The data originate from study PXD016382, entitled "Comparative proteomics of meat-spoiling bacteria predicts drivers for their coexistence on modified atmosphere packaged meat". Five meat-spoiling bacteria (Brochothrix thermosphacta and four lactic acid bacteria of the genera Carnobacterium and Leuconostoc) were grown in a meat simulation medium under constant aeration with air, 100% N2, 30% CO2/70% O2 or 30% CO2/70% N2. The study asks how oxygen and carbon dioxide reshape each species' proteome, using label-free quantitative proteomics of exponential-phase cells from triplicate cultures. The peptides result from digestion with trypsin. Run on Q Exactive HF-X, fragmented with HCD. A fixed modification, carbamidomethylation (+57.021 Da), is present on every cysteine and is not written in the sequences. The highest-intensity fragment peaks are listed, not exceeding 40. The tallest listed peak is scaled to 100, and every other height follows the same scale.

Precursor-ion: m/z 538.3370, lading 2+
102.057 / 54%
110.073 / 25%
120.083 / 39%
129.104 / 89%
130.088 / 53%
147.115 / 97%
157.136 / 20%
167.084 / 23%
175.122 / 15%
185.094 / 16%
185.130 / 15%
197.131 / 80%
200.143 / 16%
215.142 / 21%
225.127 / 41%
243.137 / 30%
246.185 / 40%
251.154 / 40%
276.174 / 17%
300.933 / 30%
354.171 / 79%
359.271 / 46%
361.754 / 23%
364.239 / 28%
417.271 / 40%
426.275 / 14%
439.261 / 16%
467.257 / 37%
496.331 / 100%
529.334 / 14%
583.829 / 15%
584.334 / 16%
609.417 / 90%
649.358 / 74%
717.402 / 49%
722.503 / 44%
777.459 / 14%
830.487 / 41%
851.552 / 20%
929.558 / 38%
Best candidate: [Gln->pyro-Glu]-QLELLHLVK
Match confidence: very high, 99%
Mods: cyclisation to pyroglutamate on the N-terminus
Precursor mass error: +14.6 ppm
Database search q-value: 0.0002
Neutral mass: 1074.659 Da
Fragment annotation:
102.057 / 54% imm. E
110.073 / 25% imm. H
120.083 / 39% none
129.104 / 89% y_1-H2O
130.088 / 53% y_1-NH3
147.115 / 97% y_1
157.136 / 20% none
167.084 / 23% none
175.122 / 15% none
185.094 / 16% none
185.130 / 15% none
197.131 / 80% a_2
200.143 / 16% none
215.142 / 21% internal-LE-CO
225.127 / 41% b_2
243.137 / 30% internal-LE
246.185 / 40% y_2
251.154 / 40% internal-LH
276.174 / 17% none
300.933 / 30% none
354.171 / 79% b_3
359.271 / 46% y_3
361.754 / 23% y_6^2
364.239 / 28% internal-LLH
417.271 / 40% y_7-H2O^2
426.275 / 14% y_7^2
439.261 / 16% a_4
467.257 / 37% b_4
496.331 / 100% y_4
529.334 / 14% prec-H2O^2
583.829 / 15% none
584.334 / 16% none
609.417 / 90% y_5
649.358 / 74% none
717.402 / 49% b_6
722.503 / 44% y_6
777.459 / 14% none
830.487 / 41% b_7
851.552 / 20% y_7
929.558 / 38% b_8